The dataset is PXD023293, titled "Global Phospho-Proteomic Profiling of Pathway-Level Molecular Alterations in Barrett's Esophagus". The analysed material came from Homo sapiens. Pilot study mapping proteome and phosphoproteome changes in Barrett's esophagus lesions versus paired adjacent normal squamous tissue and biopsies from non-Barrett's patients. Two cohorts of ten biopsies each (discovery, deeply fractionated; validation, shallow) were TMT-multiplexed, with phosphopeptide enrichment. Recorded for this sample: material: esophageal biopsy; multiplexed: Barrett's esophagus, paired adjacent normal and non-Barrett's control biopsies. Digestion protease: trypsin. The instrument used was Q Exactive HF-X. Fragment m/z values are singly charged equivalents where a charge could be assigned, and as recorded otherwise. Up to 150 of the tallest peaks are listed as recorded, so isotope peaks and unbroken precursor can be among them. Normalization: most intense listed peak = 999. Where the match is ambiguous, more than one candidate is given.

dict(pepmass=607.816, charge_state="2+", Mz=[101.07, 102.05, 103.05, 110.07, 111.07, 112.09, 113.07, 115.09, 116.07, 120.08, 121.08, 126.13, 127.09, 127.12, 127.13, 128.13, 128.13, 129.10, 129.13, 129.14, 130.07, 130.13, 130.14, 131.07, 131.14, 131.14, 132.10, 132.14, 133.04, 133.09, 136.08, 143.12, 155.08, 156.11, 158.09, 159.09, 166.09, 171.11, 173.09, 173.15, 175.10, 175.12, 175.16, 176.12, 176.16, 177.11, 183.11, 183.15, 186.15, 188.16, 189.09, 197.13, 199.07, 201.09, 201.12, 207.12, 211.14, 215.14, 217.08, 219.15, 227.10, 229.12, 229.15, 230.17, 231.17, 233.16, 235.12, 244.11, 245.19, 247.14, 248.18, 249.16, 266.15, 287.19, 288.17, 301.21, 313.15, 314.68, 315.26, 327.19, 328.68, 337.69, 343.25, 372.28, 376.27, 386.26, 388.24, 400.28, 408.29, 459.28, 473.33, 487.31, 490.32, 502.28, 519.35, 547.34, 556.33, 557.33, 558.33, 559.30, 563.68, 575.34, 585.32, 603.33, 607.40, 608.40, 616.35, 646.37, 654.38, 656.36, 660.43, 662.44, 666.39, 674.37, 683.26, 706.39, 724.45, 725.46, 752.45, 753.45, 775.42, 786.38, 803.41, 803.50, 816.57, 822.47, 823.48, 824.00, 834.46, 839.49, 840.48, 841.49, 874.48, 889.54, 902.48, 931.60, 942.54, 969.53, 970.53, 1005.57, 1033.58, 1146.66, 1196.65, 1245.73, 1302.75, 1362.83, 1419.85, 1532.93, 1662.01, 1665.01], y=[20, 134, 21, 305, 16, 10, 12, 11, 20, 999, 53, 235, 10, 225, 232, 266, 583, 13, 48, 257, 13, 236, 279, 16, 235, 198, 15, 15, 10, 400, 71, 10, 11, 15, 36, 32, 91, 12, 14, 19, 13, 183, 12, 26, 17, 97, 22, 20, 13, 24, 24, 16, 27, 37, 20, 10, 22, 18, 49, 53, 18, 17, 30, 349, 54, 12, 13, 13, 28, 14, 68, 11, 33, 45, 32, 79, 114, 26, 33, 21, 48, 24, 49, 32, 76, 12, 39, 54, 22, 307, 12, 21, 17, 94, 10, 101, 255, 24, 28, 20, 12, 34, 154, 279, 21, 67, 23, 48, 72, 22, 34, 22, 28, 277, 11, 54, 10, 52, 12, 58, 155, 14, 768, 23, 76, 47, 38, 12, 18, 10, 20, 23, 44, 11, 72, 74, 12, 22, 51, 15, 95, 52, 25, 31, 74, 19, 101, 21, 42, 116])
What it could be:
#1 [+229.1629]-ASNTAEVFF (confidence 99%)
Chemical formula: C53[13C]4H84N11[15N]O17
Bond coverage: 8 of 8
From protein: Very long-chain specific acyl-CoA dehydrogenase, mitochondrial (ACADVL, P49748)
Taxon: Homo sapiens
Measured neutral mass: 1213.617 Da
Peak identities: 102.05 -> E immonium, 120.08 -> F immonium, 121.08 -> F immonium isotope, 126.13 -> reporter ion, 127.12 -> reporter ion, 127.13 -> reporter ion, 128.13 -> reporter ion, 128.13 -> reporter ion, 129.13 -> reporter ion, 129.14 -> reporter ion, 130.13 -> reporter ion, 130.14 -> reporter ion, 131.14 -> reporter ion, 131.14 -> reporter ion, 132.14 -> reporter ion isotope, 166.09 -> y1, 230.17 -> cleaved tag, 231.17 -> cleaved tag isotope, 301.21 -> b1, 313.15 -> y2, 388.24 -> b2, 502.28 -> b3, 575.34 -> a4, 585.32 -> b4-H2O, 603.33 -> b4, 646.37 -> a5, 656.36 -> b5-H2O, 674.37 -> b5, 775.42 -> a6, 786.38 -> b6-NH3, 803.41 -> b6, 874.48 -> a7, 902.48 -> b7